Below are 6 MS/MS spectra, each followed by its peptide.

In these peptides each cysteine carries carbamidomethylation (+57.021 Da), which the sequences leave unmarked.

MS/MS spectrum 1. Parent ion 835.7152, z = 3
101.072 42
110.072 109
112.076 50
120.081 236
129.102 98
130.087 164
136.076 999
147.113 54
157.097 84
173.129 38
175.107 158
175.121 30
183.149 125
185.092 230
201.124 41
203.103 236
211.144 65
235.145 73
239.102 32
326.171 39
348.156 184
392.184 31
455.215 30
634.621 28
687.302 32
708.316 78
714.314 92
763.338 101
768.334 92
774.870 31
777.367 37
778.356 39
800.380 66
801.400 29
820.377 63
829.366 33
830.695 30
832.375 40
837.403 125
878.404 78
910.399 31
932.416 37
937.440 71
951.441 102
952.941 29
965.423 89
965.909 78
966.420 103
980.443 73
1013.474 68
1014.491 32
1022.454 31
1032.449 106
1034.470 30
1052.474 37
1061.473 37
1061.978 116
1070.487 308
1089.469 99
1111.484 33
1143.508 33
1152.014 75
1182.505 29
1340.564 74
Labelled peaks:
imm. H: 110.072
imm. F: 120.081
imm. Y: 136.076
a2: 175.107
internal PI-28: 183.149
b2-18: 185.092
b2: 203.103
internal PI: 211.144
y2: 239.102
internal PID: 326.171
b3-18: 348.156
internal PIDE: 455.215
internal PIDETM: 687.302
b7: 820.377
b17-17^2: 951.441
y17^2: 965.423
y9: 1032.449
b9-18: 1034.470
b9: 1052.474
y19-18^2: 1061.473
y19-17^2: 1061.978
y19^2: 1070.487
y10: 1089.469
y20-17^2: 1143.508
y20^2: 1152.014
y12: 1340.564
Proposed sequence: TTYPIDETMIHNGPPHNSNFGY, probability 90%
Calculated monoisotopic mass: 2504.1067 Da
Error: +6.8 ppm
Intensity explained: 62%
Bond coverage: 9 of 21
Observed mass: 2504.124 Da

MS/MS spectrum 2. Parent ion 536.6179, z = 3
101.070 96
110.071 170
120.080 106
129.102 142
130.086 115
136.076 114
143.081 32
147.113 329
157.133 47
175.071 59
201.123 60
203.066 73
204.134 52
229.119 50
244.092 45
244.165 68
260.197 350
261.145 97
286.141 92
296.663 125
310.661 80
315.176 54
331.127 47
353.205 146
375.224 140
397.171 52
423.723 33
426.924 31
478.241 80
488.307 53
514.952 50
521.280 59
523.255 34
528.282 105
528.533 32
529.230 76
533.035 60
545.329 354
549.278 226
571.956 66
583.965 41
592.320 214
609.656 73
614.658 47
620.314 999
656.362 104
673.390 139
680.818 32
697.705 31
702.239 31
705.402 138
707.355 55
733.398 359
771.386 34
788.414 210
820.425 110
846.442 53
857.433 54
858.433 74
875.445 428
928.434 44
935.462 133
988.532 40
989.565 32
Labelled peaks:
imm. Q: 101.070
y1-18: 129.102
y1-17: 130.086
imm. Y: 136.076
internal AA: 143.081
y1: 147.113
internal SD-28: 175.071
internal LS: 201.123
internal SD: 203.066
internal LD: 229.119
internal DQ: 244.092
y2: 260.197
internal GLD: 286.141
b6^2: 310.661
b3: 315.176
internal SDQ: 331.127
y3: 375.224
b4: 478.241
y4: 488.307
y10-18^2: 521.280
b10-18^2: 523.255
y5: 545.329
b5: 549.278
a6: 592.320
b6: 620.314
y6-17: 656.362
y6: 673.390
a7: 705.402
b7: 733.398
y7-17: 771.386
y7: 788.414
b8: 820.425
y8-18: 857.433
y8: 875.445
b9: 935.462
y9: 988.532
Proposed sequence: ASRYAALSDQGLDIK, probability 99%
Calculated monoisotopic mass: 1606.8315 Da
Error: +0.2 ppm
Intensity explained: 76%
Bond coverage: 12 of 14
Observed mass: 1606.832 Da

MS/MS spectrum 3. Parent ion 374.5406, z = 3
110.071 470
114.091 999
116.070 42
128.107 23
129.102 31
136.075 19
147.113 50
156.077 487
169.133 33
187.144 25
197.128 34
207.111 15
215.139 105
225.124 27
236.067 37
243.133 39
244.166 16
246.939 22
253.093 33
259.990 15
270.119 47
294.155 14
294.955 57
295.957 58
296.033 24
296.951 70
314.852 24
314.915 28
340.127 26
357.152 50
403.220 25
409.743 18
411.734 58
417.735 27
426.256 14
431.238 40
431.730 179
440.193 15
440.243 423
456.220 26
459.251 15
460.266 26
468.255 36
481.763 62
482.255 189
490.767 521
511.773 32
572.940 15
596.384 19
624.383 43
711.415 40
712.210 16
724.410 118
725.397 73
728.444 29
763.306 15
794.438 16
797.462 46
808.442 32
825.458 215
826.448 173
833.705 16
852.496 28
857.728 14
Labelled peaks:
imm. H: 110.071
a1: 114.091
y1: 156.077
a2: 215.139
b2-18: 225.124
b2: 243.133
y2-17: 253.093
y2: 270.119
y3-17: 340.127
y3: 357.152
y7-17^2: 403.220
y7^2: 411.734
y8-18^2: 431.238
y8-17^2: 431.730
y8^2: 440.243
y4: 456.220
y9-18^2: 481.763
y9-17^2: 482.255
y9^2: 490.767
b8: 852.496
Proposed sequence: [+42.0106]-VTGPRLVSNH, probability 99%
Calculated monoisotopic mass: 1120.5989 Da
Error: +0.9 ppm
Intensity explained: 69%
Bond coverage: 7 of 9
Observed mass: 1120.600 Da

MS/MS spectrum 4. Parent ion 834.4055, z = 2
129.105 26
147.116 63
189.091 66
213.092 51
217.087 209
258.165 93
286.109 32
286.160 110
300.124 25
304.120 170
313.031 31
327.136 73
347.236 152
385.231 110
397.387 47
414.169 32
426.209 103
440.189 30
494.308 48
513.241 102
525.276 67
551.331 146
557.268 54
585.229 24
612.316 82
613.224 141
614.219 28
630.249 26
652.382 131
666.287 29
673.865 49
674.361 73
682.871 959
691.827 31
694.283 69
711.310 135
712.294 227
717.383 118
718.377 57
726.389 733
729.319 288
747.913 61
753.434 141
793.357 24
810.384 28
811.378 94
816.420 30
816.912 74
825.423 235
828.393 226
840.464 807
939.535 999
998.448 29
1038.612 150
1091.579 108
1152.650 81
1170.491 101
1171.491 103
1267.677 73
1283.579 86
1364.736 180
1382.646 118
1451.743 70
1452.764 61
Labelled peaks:
y1: 147.116
b7: 729.319
b10-18: 998.448
y12: 1267.677
y14: 1451.743
Proposed sequence: SESPDNVVSTTGFSIK, probability 90%
Calculated monoisotopic mass: 1666.8050 Da
Error: -5.1 ppm
Intensity explained: 6%
Bond coverage: 4 of 15
Observed mass: 1666.796 Da

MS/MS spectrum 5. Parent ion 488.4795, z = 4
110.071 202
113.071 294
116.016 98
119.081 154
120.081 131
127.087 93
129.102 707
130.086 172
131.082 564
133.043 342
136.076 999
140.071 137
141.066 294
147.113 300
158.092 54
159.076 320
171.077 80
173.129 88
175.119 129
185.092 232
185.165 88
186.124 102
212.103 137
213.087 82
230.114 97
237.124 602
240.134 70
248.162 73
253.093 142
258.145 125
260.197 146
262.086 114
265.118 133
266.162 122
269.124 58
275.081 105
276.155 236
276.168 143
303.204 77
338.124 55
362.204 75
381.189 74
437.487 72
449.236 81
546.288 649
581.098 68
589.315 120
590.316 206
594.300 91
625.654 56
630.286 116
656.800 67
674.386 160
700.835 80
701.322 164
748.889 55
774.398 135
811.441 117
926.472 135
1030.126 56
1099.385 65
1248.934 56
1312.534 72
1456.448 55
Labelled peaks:
imm. H: 110.071
y1-18: 129.102
y1-17: 130.086
a2: 131.082
imm. C(cam): 133.043
imm. Y: 136.076
b2-18: 141.066
y1: 147.113
b2: 159.076
y2: 248.162
b3-18: 269.124
y3: 362.204
internal N[+0.9840]HK: 381.189
y4: 449.236
y5: 546.288
y6: 674.386
y12^2: 700.835
y7: 811.441
y8: 926.472
Proposed sequence: GTQTYTCNVN[+0.9840]HKPSNTK, probability 90%; else GTQTYTCN[+0.9840]VNHKPSNTK, probability 5%
Calculated monoisotopic mass: 1949.8901 Da
Error: -0.6 ppm
Intensity explained: 49%
Bond coverage: 10 of 16
Observed mass: 1949.889 Da

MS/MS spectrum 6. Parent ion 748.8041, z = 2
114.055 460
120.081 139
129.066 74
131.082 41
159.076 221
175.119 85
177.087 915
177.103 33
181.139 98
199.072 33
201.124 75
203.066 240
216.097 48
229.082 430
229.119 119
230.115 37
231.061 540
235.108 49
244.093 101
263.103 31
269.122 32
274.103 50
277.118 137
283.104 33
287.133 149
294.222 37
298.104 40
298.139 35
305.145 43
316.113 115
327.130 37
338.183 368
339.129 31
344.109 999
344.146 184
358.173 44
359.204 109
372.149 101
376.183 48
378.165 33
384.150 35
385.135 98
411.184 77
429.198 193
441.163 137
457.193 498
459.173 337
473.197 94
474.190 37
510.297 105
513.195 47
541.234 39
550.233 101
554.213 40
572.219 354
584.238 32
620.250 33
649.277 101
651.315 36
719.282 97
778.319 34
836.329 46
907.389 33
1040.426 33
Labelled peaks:
b1: 114.055
imm. F: 120.081
internal AG: 129.066
y2-18: 159.076
y2: 177.087
internal DL-28: 201.124
internal DD-28: 203.066
internal GAS: 216.097
b2: 229.082
internal DL: 229.119
y3-18: 230.115
internal DD: 231.061
internal DF-28: 235.108
internal GDA: 244.093
internal DF: 263.103
internal TGD: 274.103
internal FE: 277.118
y4-18: 287.133
y4: 305.145
a3: 316.113
b3: 344.109
internal DDL: 344.146
y5-18: 358.173
y5: 376.183
internal FET: 378.165
a4: 429.198
b4: 457.193
internal DDLD: 459.173
y6-18: 473.197
b5-18: 554.213
b5: 572.219
y8: 649.277
b6: 719.282
y9: 778.319
y10-18: 907.389
y11: 1040.426
Proposed sequence: [+42.0106]-ADDLDFETGDAGASA, probability 99%
Calculated monoisotopic mass: 1495.5951 Da
Error: -0.9 ppm
Intensity explained: 79%
Bond coverage: 10 of 14
Observed mass: 1495.594 Da

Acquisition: This sample is of Homo sapiens origin. The experiment used HCD for fragmentation.